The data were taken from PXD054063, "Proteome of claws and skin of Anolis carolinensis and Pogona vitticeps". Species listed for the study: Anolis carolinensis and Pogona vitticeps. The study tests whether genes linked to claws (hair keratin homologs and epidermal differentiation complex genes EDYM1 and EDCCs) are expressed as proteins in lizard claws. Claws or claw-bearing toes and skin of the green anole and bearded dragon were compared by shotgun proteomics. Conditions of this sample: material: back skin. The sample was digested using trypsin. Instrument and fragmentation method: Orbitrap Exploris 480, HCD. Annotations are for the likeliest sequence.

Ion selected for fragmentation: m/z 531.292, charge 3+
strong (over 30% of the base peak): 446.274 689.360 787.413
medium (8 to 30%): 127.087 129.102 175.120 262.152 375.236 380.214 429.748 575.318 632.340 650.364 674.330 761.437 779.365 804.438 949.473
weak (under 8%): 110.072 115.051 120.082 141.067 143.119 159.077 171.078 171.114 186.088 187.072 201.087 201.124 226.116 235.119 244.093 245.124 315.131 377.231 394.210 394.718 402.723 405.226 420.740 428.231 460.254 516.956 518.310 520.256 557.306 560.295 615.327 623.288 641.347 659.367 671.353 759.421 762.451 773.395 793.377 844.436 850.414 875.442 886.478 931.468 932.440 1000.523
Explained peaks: no assignments
Shortlist: no confident match
Precursor neutral mass: 1590.854 Da